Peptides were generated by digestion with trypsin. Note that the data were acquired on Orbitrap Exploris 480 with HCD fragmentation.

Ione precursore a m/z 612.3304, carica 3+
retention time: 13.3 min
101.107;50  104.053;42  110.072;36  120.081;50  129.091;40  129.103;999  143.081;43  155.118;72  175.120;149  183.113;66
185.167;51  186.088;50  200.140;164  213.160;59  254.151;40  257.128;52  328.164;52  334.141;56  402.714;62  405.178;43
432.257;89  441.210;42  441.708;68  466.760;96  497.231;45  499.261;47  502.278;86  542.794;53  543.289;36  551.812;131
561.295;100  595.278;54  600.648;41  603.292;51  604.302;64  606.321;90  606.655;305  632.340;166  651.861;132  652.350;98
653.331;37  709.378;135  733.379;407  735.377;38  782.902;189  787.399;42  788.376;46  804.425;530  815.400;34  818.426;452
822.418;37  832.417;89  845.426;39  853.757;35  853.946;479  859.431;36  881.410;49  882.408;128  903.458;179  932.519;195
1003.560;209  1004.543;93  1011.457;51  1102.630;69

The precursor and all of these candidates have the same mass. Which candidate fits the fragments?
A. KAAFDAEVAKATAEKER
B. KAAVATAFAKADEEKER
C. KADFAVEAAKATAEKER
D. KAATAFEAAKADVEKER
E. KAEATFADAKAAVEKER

A, KAAFDAEVAKATAEKER.

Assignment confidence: 0.99
Peak assignments:
| m/z | ion |
|---|---|
| 101.107 | a1 |
| 120.081 | Imm-F |
| 143.081 | internal AA |
| 175.120 | y1 |
| 183.113 | b2-NH3 |
| 200.140 | b2 |
| 254.151 | b3-NH3 |
| 334.141 | internal AFD |
| 402.714 | y7++ |
| 405.178 | internal AAFD |
| 432.257 | y3 |
| 466.760 | y8++ |
| 502.278 | y9++ |
| 542.794 | b11-H2O++ |
| 543.289 | y4-H2O |
| 551.812 | y10++ |
| 561.295 | y4 |
| 604.302 | b6 |
| 606.321 | p-H2O+++ |
| 606.655 | p-NH3+++ |
| 632.340 | y5 |
| 651.861 | y12++ |
| 709.378 | y13++ |
| 733.379 | y6 |
| 782.902 | y14++ |
| 787.399 | y7-NH3 |
| 804.425 | y7 |
| 815.400 | b8-NH3 |
| 818.426 | y15++ |
| 822.418 | b16-NH3++ |
| 832.417 | b8 |
| 845.426 | y16-NH3++ |
| 853.946 | y16++ |
| 903.458 | b9 |
| 932.519 | y8 |
| 1003.560 | y9 |
| 1102.630 | y10 |